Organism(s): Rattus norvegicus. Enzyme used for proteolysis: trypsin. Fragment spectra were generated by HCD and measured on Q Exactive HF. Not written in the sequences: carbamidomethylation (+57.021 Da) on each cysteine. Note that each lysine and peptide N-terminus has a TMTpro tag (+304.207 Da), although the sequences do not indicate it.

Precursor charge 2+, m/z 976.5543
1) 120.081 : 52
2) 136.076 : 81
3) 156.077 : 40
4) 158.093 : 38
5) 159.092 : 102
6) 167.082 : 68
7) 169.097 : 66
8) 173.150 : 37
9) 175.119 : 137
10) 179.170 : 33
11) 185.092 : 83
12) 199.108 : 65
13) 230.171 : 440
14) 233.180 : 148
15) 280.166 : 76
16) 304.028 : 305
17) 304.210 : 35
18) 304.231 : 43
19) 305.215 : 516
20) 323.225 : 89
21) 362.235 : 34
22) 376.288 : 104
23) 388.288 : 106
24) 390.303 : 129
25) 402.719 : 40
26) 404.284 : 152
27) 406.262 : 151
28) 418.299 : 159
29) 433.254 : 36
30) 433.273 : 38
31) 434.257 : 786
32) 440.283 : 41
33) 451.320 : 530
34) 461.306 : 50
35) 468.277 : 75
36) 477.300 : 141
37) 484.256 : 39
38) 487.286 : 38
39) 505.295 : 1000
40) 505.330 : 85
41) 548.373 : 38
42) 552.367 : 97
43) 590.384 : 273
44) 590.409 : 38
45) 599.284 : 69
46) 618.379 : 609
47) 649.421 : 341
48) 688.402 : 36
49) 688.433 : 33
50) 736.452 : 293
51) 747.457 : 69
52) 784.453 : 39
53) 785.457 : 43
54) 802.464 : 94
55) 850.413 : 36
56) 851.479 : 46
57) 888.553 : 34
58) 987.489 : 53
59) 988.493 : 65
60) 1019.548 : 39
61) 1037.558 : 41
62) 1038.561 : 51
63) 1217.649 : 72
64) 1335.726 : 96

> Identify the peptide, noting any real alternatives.
EALPSIWDSPTK (near certain, 99%)

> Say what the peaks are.
  159.092 imm. W
  167.082 int(PS-H2O)
  185.092 int(PS)
  199.108 int(PT)
  305.215 tag ion
  406.262 a1
  434.257 b1
  451.320 y1
  477.300 a2
  484.256 int(PSIW)
  487.286 b2-H2O
  505.295 b2
  552.367 y2
  590.384 a3
  599.284 int(PSIWD)
  618.379 b3
  649.421 y3
  736.452 y4
  784.453 b5-H2O
  802.464 b5
  851.479 y5
  1019.548 y6-H2O
  1037.558 y6
  1038.561 y6 isotope

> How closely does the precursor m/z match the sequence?
The computed m/z is 976.5529; the error is therefore +1.5 ppm.

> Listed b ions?
b1, b2, b3 and b5.

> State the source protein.
Dolichyl-phosphate beta-glucosyltransferase (Alg5, A6JVD5), residues 54 to 65.